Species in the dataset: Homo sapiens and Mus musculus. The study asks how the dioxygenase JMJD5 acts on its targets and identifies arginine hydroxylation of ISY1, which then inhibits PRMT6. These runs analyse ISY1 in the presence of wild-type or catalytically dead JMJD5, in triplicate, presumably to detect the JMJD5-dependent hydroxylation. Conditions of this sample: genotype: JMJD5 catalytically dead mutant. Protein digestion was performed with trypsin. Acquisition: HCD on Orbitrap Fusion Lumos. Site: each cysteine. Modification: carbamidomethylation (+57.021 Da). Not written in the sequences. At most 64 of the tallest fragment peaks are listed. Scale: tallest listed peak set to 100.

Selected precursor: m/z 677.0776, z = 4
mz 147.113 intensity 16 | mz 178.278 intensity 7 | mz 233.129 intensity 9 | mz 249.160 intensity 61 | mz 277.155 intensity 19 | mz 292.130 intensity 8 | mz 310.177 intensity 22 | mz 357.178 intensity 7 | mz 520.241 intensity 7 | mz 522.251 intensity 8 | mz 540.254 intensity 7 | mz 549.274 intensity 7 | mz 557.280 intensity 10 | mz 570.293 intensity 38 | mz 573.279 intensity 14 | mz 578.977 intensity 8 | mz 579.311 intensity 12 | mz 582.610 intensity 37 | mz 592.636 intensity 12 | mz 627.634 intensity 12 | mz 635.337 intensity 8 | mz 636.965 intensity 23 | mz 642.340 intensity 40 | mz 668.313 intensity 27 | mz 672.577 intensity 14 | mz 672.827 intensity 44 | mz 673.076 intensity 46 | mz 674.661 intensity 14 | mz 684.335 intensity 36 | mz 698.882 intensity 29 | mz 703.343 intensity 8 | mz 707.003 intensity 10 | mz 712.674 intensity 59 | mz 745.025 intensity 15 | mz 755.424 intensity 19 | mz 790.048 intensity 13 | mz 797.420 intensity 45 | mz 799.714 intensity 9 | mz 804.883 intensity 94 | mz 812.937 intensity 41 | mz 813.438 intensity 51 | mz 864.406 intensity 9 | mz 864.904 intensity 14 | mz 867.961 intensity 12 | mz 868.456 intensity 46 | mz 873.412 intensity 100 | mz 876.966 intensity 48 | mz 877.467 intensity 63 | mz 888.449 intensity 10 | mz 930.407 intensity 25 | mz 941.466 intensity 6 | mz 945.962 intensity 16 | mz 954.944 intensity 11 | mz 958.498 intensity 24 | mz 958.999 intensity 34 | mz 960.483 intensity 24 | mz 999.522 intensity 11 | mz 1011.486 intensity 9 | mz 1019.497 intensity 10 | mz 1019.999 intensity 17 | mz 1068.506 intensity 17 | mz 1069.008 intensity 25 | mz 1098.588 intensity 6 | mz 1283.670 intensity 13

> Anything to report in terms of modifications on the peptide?
Yes. The peptide carries the following: cyclisation to pyroglutamate on the N-terminus.

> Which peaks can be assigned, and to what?
m/z 147.113: y1 +K
m/z 310.177: y2 +Y
m/z 570.293: y4 +PY
m/z 684.335: y5 +N
m/z 797.420: y6 +L
m/z 960.483: y7 +Y
m/z 549.274: y8++ +H
m/z 888.449: y13++
m/z 592.636: y13+++
m/z 945.962: y14++ +D
m/z 1019.497: y15++ +F
m/z 540.254: b5
m/z 668.313: b6 +Q
m/z 930.407: b8 +FD
m/z 804.883: b13++
m/z 873.412: b14++ +H
m/z 582.610: b14+++
m/z 954.944: b15++ +Y
m/z 636.965: b15+++
m/z 1011.486: b16++ +L
m/z 674.661: b16+++
m/z 1068.506: b17++ +N
m/z 712.674: b17+++
m/z 745.025: b18+++ +P
m/z 864.406: b14-H2O++
m/z 864.904: b14-NH3++
m/z 672.577: precursor-H2O++++
m/z 672.827: precursor-NH3++++
m/z 673.076: precursor-NH3++++ isotope
m/z 1019.999: y15++ isotope
m/z 1069.008: b17++ isotope

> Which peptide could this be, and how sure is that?
[Gln->pyro-Glu]-QARNSQFDFLRFDHYLNPYYK, probability 99%
Further peaks fit a co-eluting peptide: IYQDLLGQVNHLLNSSSK, charge 3, m/z 677.03; its peaks: b2 277.155, b4 520.241, y5 522.251, y6 635.337, y9 999.522, y10 1098.588, y12 1283.670